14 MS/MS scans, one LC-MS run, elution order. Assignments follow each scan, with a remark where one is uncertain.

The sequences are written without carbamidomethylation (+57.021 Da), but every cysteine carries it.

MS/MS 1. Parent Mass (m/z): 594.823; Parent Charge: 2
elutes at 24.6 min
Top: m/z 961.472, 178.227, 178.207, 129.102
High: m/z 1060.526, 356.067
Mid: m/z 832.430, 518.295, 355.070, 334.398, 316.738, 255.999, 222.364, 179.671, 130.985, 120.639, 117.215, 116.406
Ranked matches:
* KVEQWK(+114.04)EK, probability 0.70
* KVEQWKEK(+114.04), probability 0.25
From protein: Polycomb group protein ASXL1 (ASXL1, Q8IXJ9)
Organism: Homo sapiens
Measured neutral mass: 1187.631 Da
Annotation under the best match:
129.102,y1-H2O
518.295,y3
832.430,y5
961.472,y6
1060.526,y7

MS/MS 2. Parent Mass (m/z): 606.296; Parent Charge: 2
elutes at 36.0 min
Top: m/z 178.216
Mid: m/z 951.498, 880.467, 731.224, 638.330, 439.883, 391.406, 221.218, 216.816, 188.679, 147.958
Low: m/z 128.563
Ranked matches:
* MEAK(+114.04)NSYVR, probability 0.90
Explained intensity: 24%
From protein: TNF receptor-associated factor 2 (TRAF2, Q12933)
Organism: Homo sapiens
Measured neutral mass: 1210.577 Da
Annotation:
638.330,y5
880.467,y6
951.498,y7

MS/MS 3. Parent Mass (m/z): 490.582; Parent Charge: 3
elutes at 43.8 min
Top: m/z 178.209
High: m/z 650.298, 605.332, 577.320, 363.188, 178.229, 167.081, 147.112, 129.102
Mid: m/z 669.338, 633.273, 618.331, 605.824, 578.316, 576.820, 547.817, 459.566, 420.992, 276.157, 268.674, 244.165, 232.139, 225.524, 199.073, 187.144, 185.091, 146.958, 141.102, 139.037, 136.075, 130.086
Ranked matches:
* EMDKFK(+114.04)TLSEK, probability 0.75
* EMDK(+114.04)FKTLSEK, probability 0.20
From protein: DNA-dependent protein kinase catalytic subunit (PRKDC, P78527)
Organism: Homo sapiens
Measured neutral mass: 1468.724 Da
Annotation under the best match:
129.102,y1-H2O
130.086,y1-NH3
147.112,y1
276.157,y2
363.188,y3
547.817,y8++
577.320,y5
605.332,y9++
633.273,b5-H2O

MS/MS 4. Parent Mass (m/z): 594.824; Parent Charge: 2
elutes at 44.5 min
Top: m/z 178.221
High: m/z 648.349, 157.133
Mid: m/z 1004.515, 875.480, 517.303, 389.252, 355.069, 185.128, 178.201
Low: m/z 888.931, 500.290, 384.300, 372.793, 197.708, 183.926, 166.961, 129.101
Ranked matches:
* AIENLMQK(+114.04)K, probability 0.98
Explained intensity: 51%
Measured neutral mass: 1187.633 Da
Annotation:
129.101,y1-H2O
157.133,a2
185.128,b2
389.252,y2
500.290,y3-NH3
517.303,y3
648.349,y4
875.480,y6
1004.515,y7

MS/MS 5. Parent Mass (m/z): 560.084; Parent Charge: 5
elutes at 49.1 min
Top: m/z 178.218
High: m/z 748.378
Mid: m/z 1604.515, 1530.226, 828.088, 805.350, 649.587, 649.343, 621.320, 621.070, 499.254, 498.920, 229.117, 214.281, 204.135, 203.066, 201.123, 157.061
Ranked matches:
* SDLDTSKPLSEKPITHK(+114.04)VEEEDGK, probability 0.55
Measured neutral mass: 2795.384 Da
Annotation:
203.066,b2
204.135,y2
499.254,y12+++
748.378,y12++
805.350,y7

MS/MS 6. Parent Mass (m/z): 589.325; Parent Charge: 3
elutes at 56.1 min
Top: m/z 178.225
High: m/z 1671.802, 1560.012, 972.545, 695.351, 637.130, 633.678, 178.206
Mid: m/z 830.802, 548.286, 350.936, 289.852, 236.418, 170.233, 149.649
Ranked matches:
* RVEYFVDK(+114.04)QLQVK, probability 0.65
* RVEYFVDKQLQVK(+114.04), probability 0.25
From protein: RCC1 domain-containing protein 1 (RCCD1, A6NED2)
Organism: Homo sapiens
Measured neutral mass: 1764.953 Da
Annotation under the best match:
548.286,b4
695.351,b5
972.545,y7

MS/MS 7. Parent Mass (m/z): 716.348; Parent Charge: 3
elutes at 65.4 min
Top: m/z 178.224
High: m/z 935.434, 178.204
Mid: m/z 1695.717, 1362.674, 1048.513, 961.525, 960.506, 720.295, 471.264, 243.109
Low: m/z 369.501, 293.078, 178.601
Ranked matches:
* NQAAEASIWQIGSGEGMK(+114.04)R, probability 0.60
Measured neutral mass: 2146.022 Da
Annotation:
243.109,b2
935.434,y8
1048.513,y9
1362.674,y11

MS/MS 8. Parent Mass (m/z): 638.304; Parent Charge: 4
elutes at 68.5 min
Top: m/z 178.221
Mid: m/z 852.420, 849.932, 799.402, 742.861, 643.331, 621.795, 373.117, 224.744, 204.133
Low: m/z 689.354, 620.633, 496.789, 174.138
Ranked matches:
* ENM(+15.99)YAVQTLK(+114.04)DFQYVDRDGK, probability 0.90
Explained intensity: 44%
From protein: Epsin-1 (EPN1, Q9Y6I3)
Organism: Homo sapiens
Measured neutral mass: 2549.187 Da
Annotation:
204.133,y2
373.117,b3-H2O
621.795,y10++
689.354,y6
742.861,y11++
799.402,y12++
849.932,y13++
852.420,y7

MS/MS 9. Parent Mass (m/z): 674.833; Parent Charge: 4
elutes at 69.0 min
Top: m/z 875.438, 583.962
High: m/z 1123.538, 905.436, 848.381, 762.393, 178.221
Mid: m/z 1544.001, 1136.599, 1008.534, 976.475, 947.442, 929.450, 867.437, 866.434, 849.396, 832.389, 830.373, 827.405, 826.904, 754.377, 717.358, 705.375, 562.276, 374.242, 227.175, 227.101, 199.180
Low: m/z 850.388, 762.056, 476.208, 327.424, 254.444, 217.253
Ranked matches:
* EK(+114.04)EEFAVPENSSVQQFKEEISK, probability 0.90
Explained intensity: 51%
From protein: Ubiquilin-1 (UBQLN1, Q9UMX0)
Organism: Homo sapiens
Measured neutral mass: 2695.303 Da
Annotation:
583.962,y15+++
705.375,y12++
762.393,y13++
826.904,y14++
827.405,y14++ 13C
830.373,b6-H2O
848.381,b6
866.434,y15-H2O++
875.438,y15++
929.450,b7-H2O
947.442,b7
1008.534,y8
1136.599,y9

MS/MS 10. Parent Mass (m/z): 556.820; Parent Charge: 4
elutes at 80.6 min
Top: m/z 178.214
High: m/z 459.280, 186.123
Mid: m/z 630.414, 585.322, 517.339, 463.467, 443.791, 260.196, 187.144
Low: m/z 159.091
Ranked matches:
* NVDILK(+114.04)DPETVKQLGSILK, probability 0.60
* NVDILKDPETVK(+114.04)QLGSILK, probability 0.30
From protein: Exportin-1 (XPO1, O14980)
Organism: Homo sapiens
Measured neutral mass: 2223.251 Da
Annotation under the best match:
186.123,a2
187.144,y3++
260.196,y2
443.791,y8++
517.339,y5
630.414,y6

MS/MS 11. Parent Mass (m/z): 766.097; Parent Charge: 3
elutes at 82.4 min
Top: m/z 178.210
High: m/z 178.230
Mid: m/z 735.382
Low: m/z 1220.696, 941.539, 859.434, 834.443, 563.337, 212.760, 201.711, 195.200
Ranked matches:
* TSNLLLSHAGILK(+114.04)VGDFGLAR, probability 0.60
Measured neutral mass: 2295.269 Da
Annotation:
563.337,y5
735.382,y7
834.443,y8
1220.696,b12

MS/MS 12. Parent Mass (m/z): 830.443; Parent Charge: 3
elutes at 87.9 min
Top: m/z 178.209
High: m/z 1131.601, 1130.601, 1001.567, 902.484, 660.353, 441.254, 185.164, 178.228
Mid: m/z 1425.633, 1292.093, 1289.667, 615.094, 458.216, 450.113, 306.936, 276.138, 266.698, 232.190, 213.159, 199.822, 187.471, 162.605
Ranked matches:
* LVSAGFQTAEELLEVK(+114.04)PSELSK, probability 0.60
Measured neutral mass: 2488.307 Da
Annotation:
185.164,a2
213.159,b2
660.353,y6
902.484,y7
1001.567,y8
1130.601,y9
1131.601,y9 13C

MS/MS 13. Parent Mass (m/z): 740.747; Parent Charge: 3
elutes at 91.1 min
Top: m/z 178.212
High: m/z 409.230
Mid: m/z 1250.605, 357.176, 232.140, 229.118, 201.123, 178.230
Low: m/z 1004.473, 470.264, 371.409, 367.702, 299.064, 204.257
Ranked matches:
* DLQLLQGSK(+114.04)FLQNLVPHR, probability 0.60
Measured neutral mass: 2219.219 Da
Annotation:
201.123,a2
229.118,b2
357.176,b3
409.230,y3
470.264,b4

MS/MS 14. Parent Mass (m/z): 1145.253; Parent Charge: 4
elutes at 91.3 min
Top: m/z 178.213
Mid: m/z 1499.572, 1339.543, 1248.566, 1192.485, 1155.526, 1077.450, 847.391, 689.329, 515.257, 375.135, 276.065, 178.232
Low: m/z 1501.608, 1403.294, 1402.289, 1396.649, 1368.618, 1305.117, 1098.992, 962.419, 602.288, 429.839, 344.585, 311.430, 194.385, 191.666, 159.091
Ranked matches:
* CDVTDNQSEVADKTEDYLWLK(+114.04)LNQVCFDDDGTSSPQDR, probability 0.45
* CDVTDNQSEVADK(+114.04)TEDYLWLKLNQVCFDDDGTSSPQDR, probability 0.45
From protein: Nuclear pore complex protein Nup93 (NUP93, Q8N1F7)
Organism: Homo sapiens
Measured neutral mass: 4576.983 Da
Annotation under the best match:
159.091,W immonium
276.065,b2
375.135,b3
515.257,y4
602.288,y5
689.329,y6
847.391,y8
962.419,y9
1077.450,y10
1339.543,y12
1499.572,y13

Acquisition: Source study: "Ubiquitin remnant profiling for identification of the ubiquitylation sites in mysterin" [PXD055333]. The sample was obtained from Homo sapiens. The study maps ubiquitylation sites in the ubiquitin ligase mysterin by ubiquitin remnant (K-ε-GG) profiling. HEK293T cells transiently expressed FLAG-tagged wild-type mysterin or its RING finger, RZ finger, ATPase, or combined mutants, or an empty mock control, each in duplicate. Protein digestion was performed with trypsin. The mass spectrometer used was Orbitrap Fusion Lumos, with HCD as the fragmentation method.